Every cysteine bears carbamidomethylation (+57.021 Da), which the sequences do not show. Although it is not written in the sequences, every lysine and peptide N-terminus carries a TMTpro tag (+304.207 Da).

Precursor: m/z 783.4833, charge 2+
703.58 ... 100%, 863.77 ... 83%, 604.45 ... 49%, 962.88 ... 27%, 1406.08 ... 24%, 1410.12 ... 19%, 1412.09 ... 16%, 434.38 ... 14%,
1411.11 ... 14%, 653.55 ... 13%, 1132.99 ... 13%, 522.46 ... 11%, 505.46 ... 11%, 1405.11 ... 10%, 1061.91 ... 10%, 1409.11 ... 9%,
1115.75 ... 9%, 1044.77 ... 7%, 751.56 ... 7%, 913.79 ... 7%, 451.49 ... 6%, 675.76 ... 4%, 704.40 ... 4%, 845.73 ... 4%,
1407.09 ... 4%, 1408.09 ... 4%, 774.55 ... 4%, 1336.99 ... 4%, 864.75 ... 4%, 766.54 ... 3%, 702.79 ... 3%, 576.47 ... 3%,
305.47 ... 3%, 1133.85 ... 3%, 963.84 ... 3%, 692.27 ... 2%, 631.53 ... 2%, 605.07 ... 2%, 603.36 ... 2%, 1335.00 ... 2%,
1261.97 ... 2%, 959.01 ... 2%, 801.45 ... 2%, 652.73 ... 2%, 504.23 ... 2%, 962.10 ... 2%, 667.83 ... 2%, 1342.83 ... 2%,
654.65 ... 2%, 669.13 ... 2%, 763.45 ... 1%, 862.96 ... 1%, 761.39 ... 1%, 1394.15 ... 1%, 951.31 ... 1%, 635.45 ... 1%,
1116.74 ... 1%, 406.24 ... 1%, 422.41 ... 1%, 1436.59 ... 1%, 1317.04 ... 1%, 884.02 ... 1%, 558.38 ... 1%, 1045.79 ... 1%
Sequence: EAVVPIMAK
Confidence: 99%
Runners-up: none
Mods: only the fixed ones
Formula: C59[13C]14H126N12[15N]4O18S
Precursor error: +0.8 ppm
Share of listed intensity explained: 69%
Bonds covered: 8 of 8
Source protein: Lysosomal thioesterase PPT2 (PPT2, Q9UMR5)
Position in protein: 92-100
Observed mass: 1564.952 Da
Assignments: 703.58: b4, 863.77: y5, 604.45: b3, 962.88: y6, 434.38: b1, 653.55: y3, 1132.99: y8, 522.46: y2, 505.46: b2, 1061.91: y7, 1115.75: b8, 913.79: b6, 451.49: y1, 704.40: b4 iso1, 845.73: y5-H2O, 774.55: precursor-H2O^2+, 864.75: y5 iso1, 766.54: y4, 576.47: a3, 1133.85: y8 iso1, 963.84: y6 iso1, 654.65: y3 iso1, 1116.74: b8 iso1

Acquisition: The sample analysed here came from Homo sapiens. Recorded for this sample: strain: HEK293T; material: cell lysate, soluble fraction after heating; treatment: thermal gradient 42-62 °C (PISA). Enzyme used for proteolysis: trypsin. Instrument and fragmentation method: Orbitrap Eclipse, CID. Fragment tolerance: 0.5 m/z.